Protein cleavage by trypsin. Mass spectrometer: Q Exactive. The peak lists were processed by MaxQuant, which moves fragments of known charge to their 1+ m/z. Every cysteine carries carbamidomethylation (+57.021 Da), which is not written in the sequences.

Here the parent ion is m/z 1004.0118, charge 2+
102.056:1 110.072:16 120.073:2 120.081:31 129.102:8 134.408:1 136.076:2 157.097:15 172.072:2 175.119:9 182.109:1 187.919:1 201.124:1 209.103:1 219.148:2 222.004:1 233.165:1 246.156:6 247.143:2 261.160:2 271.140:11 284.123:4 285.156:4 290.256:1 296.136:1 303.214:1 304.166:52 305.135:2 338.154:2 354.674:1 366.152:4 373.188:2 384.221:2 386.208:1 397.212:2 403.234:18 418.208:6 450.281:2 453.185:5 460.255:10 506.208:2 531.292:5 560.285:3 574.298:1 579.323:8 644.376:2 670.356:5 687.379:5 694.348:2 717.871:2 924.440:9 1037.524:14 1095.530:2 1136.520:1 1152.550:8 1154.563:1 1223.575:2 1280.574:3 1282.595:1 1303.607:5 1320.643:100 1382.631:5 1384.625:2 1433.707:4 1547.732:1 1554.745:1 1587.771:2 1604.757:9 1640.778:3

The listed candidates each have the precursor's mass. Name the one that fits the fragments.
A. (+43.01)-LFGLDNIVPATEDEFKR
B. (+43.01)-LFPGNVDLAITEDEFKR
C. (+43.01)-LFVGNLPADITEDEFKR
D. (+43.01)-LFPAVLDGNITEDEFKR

Answer: C
Looking at matched b and y ions, we get 8 for A, 9 for B, 17 for C and 9 for D.

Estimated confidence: 0.90
Annotated peaks: 175.119: y1, 303.214: y2, 450.281: y3, 579.323: y4, 694.348: y5, 924.440: y7, 1037.524: y8, 1152.550: y9, 1223.575: y10, 1320.643: y11, 1433.707: y12, 157.097: b1, 304.166: b2, 403.234: b3, 460.255: b4, 574.298: b5, 687.379: b6, 1303.607: y11-NH3, 1587.771: y14-NH3, 670.356: b6-NH3, 129.102: a1, 172.072: internal-GN, 219.148: internal-FV-CO, 247.143: internal-FV, 271.140: internal-VGN, 284.123: internal-PAD, 285.156: internal-GNL, 384.221: internal-VGNL, 418.208: internal-FVGN, 102.056: imm(E), 120.081: imm(F)